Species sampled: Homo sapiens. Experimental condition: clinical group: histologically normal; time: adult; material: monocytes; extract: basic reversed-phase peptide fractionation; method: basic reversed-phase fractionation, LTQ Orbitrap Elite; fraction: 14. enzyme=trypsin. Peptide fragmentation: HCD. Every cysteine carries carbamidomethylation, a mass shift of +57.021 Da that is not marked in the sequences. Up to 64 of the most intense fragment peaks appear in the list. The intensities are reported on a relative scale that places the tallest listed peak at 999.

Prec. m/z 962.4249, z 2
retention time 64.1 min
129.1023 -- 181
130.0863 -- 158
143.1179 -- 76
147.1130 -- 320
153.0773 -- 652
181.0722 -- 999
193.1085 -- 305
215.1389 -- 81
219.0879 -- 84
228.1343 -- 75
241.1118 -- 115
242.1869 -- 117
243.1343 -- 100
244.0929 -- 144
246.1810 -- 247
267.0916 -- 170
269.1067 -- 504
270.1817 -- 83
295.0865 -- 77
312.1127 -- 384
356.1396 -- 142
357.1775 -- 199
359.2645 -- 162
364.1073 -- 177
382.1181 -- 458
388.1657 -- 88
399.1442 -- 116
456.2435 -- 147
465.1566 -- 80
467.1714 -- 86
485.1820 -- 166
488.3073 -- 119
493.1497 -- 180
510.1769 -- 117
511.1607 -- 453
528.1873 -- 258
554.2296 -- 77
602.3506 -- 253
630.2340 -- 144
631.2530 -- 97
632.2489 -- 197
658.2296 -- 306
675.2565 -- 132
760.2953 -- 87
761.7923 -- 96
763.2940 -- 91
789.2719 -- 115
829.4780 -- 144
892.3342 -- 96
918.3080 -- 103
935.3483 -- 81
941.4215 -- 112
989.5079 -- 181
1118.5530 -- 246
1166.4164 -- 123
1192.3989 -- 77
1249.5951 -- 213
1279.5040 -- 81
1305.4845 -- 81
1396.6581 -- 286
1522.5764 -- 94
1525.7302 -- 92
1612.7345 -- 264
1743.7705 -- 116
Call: [Carbamyl]-HMSEFMECNLNELVK (99%)
Calculated monoisotopic mass: 1922.8325 Da
Precursor mass error: +1.4 ppm
Share of listed intensity explained: 54%
Backbone bonds with an ion: 13 of 14
Protein match: Proteasome subunit alpha type-1 (PSMA1, P25786)
Taxon: Homo sapiens
Stretches of unproven order: N9-L10
Fragment ions: 129.1023 is y1-H2O | 130.0863 is y1-NH3 | 147.1130 is y1 | 153.0773 is a1 | 181.0722 is b1 | 215.1389 is internal-EL-CO | 228.1343 is internal-NL | 243.1343 is internal-EL | 244.0929 is internal-NE | 246.1810 is y2 | 312.1127 is b2 | 357.1775 is internal-LNE | 359.2645 is y3 | 388.1657 is internal-CNL | 399.1442 is b3 | 456.2435 is internal-NELV | 488.3073 is y4 | 510.1769 is b4-H2O | 528.1873 is b4 | 602.3506 is y5 | 675.2565 is b5 | 829.4780 is y7 | 989.5079 is y8 | 1118.5530 is y9 | 1249.5951 is y10 | 1396.6581 is y11 | 1612.7345 is y13 | 1743.7705 is y14